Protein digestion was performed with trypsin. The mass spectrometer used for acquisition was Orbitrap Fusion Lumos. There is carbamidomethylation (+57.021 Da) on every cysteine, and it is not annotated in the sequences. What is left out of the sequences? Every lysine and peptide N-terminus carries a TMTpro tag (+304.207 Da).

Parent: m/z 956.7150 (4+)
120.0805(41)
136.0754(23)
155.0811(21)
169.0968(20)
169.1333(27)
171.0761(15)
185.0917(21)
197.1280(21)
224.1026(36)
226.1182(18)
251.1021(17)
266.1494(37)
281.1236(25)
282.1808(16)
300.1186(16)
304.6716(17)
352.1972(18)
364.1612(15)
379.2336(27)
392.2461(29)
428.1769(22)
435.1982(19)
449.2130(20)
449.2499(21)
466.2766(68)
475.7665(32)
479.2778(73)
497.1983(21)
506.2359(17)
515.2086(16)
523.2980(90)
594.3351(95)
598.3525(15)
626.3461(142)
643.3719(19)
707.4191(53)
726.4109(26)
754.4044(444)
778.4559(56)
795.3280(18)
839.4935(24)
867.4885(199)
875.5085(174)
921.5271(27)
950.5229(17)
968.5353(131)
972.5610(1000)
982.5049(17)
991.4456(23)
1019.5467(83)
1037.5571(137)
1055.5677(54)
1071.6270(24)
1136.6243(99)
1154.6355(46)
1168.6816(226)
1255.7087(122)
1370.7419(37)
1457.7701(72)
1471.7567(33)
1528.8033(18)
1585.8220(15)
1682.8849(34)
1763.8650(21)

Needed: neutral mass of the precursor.
Neutral mass: 3822.831 Da; formula: (m/z − 1.00728) × 4.

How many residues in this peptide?
It contains 35 residues.

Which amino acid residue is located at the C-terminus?
R (arginine).

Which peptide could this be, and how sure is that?
SSFQITSVTTDYEGPGS(+79.97)PGASDSPVPPALAGPPPR - very high, 98%

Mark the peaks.
y10 (972.5610), b4 (754.4044), y12 (1168.6816), b5 (867.4885), y9 (875.5085), b3 (626.3461), b7-H2O (1037.5571), b6 (968.5353), b8-H2O (1136.6243), y6 (594.3351), y5 (523.2980), b2 (479.2778), y15 (1457.7701), y4 (466.2766), y8 (778.4559), b7 (1055.5677), y7 (707.4191), b8 (1154.6355), Imm-F (120.0805), int. PPA (266.1494), y14 (1370.7419), y18 (1682.8849), b11 (1471.7567), b1 (392.2461), int. PPAL (379.2336), int. PV-CO (169.1333), a4 (726.4109), a5 (839.4935), y11 (1071.6270), Imm-Y (136.0754), int. PGASD (428.1769), y4-NH3 (449.2499), int. GP (155.0811), int. PV (197.1280), int. SP (185.0917), b13 (1763.8650), int. PA (169.0968), y3-NH3 (352.1972), int. PGA (226.1182), y16 (1528.8033), b6-H2O (950.5229), int. DSP (300.1186), int. PGASDS (515.2086), int. PAL (282.1808), a3 (598.3525), y17 (1585.8220)

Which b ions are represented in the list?
b1, b2, b3, b4, b5, b6, b7, b8, b11 and b13.

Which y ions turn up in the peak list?
y4, y5, y6, y7, y8, y9, y10, y11, y12, y14, y15, y16, y17 and y18.

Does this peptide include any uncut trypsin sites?
No missed sites.

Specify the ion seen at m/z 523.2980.
That peak, m/z 523.2980, is y5: the last 5 residues (GPPPR), charge 1+.